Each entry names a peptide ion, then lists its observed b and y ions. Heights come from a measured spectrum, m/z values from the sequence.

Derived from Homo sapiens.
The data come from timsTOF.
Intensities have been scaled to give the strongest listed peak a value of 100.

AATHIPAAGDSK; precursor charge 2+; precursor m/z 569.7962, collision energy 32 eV
1067.548 -> 24 <y(11)+>
992.480 -> 39 <b(11)+>
905.448 -> 22 <b(10)+>
895.463 -> 26 <y(9)+>
758.404 -> 100 <y(8)+>
645.320 -> 42 <y(7)+>
591.325 -> 23 <b(6)+>
494.272 -> 81 <b(5)+>
477.230 -> 50 <y(5)+>
381.188 -> 28 <b(4)+>
234.145 -> 28 <y(2)+>

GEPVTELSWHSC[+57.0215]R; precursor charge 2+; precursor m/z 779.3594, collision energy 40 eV
945.436 -> 61 <y(7)+>
832.352 -> 100 <y(6)+>
813.399 -> 72 <b(8)+>
745.320 -> 51 <y(5)+>
559.241 -> 95 <y(4)+>
422.182 -> 58 <y(3)+>

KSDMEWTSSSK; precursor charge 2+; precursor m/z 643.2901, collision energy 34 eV
1157.478 -> 51 <y(10)+>
1139.467 -> 62 <b(10)+>
1070.446 -> 100 <y(9)+>
955.419 -> 64 <y(8)+>
878.371 -> 36 <b(7)+>
824.378 -> 50 <y(7)+>
777.324 -> 74 <b(6)+>
695.336 -> 52 <y(6)+>
591.244 -> 27 <b(5)+>
509.257 -> 40 <y(5)+>
462.202 -> 61 <b(4)+>
408.209 -> 67 <y(4)+>
331.161 -> 60 <b(3)+>
321.177 -> 51 <y(3)+>
234.145 -> 81 <y(2)+>

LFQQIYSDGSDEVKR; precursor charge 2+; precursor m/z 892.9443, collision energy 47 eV
1396.670 -> 50 <y(12)+>
1268.612 -> 61 <y(11)+>
1155.528 -> 43 <y(10)+>
992.464 -> 64 <y(9)+>
905.432 -> 36 <y(8)+>
790.405 -> 36 <y(7)+>
646.352 -> 53 <y(5)+>
630.361 -> 100 <b(5)+>
531.325 -> 56 <y(4)+>
517.277 -> 97 <b(4)+>
402.282 -> 56 <y(3)+>
389.218 -> 79 <b(3)+>
261.160 -> 39 <b(2)+>
175.119 -> 67 <y(1)+>

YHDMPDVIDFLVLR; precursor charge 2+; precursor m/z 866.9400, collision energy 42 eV
1432.750 -> 28 <y(12)+>
1186.683 -> 14 <y(10)+>
875.535 -> 66 <y(7)+>
759.277 -> 31 <b(6)+>
647.424 -> 100 <y(5)+>
547.197 -> 62 <b(4)+>
416.156 -> 51 <b(3)+>
301.130 -> 83 <b(2)+>

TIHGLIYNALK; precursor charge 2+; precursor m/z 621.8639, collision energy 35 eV
1028.589 -> 100 <y(9)+>
983.531 -> 59 <b(9)+>
912.494 -> 18 <b(8)+>
891.530 -> 60 <y(8)+>
834.508 -> 28 <y(7)+>
798.451 -> 51 <b(7)+>
721.424 -> 24 <y(6)+>
635.388 -> 69 <b(6)+>
608.340 -> 39 <y(5)+>
522.303 -> 49 <b(5)+>
409.219 -> 41 <b(4)+>
352.198 -> 45 <b(3)+>
331.234 -> 41 <y(3)+>
260.197 -> 36 <y(2)+>

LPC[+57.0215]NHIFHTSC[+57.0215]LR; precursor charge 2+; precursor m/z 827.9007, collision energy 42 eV
1033.525 -> 9 <y(8)+>
1019.488 -> 44 <b(8)+>
920.441 -> 100 <y(7)+>
882.429 -> 24 <b(7)+>
773.372 -> 69 <y(6)+>
735.361 -> 75 <b(6)+>
636.313 -> 77 <y(5)+>
622.277 -> 80 <b(5)+>
535.266 -> 70 <y(4)+>

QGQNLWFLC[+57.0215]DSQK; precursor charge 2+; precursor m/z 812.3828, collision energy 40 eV
1438.678 -> 50 <y(11)+>
1083.493 -> 29 <y(8)+>
987.505 -> 60 <b(8)+>
897.413 -> 64 <y(7)+>
874.421 -> 52 <b(7)+>
750.345 -> 47 <y(6)+>
727.352 -> 42 <b(6)+>
637.261 -> 100 <y(5)+>
541.273 -> 66 <b(5)+>
477.230 -> 39 <y(4)+>
428.189 -> 33 <b(4)+>
362.203 -> 38 <y(3)+>
314.146 -> 45 <b(3)+>

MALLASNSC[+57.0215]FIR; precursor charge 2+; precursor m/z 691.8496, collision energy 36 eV
1067.530 -> 78 <y(9)+>
954.446 -> 75 <y(8)+>
883.409 -> 72 <y(7)+>
796.377 -> 27 <y(6)+>
701.365 -> 33 <b(7)+>
682.334 -> 100 <y(5)+>
595.302 -> 43 <y(4)+>
500.290 -> 47 <b(5)+>
435.271 -> 71 <y(3)+>
429.253 -> 97 <b(4)+>
316.169 -> 88 <b(3)+>
203.085 -> 51 <b(2)+>